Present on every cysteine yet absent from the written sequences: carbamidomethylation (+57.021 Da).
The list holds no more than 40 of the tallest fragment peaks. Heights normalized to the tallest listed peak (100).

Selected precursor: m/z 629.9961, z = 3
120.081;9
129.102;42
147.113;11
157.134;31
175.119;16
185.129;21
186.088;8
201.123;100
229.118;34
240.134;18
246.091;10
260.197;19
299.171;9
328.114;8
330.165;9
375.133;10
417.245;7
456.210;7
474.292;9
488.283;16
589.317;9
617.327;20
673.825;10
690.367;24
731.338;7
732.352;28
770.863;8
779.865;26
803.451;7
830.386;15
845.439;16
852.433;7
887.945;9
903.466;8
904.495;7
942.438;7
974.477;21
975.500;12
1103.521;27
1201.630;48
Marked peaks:
- 147.11: y1
- 260.20: y2
- 474.29: y4
- 589.32: y5
- 690.37: y6
- 803.45: y7
- 904.50: y8
- 1201.63: y11
- 852.43: y15++
- 887.95: y16++
- 185.13: b2
- 299.17: b3
- 129.10: y1-H2O
- 157.13: a2
- 375.13: internal NME
Interpretation: IANMEKPEATITDVDLK 0.99
Chemical formula: C81H138N20O29S
Intensity explained: 37%
Bonds covered: 11 of 16
Precursor neutral mass: 1886.966 Da
Residues whose order the peaks leave open: M4-K6, P7-A9, V14-D15
Likely also present: DITPDDKEELDEALER, 3+, precursor 629.96. Ions: y1 175.12, b2 229.12, b3 330.17, y3 417.25, y4 488.28, y5 617.33, y6 732.35, y7 845.44, y8 974.48, y9 1103.52

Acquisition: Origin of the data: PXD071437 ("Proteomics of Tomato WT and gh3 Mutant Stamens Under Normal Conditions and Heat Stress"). The origin of the sample is Solanum lycopersicum. Experimental condition: strain: Micro-Tom; material: stamens from 10 mm floral buds. Proteins were proteolysed with trypsin. Instrument used: Q Exactive.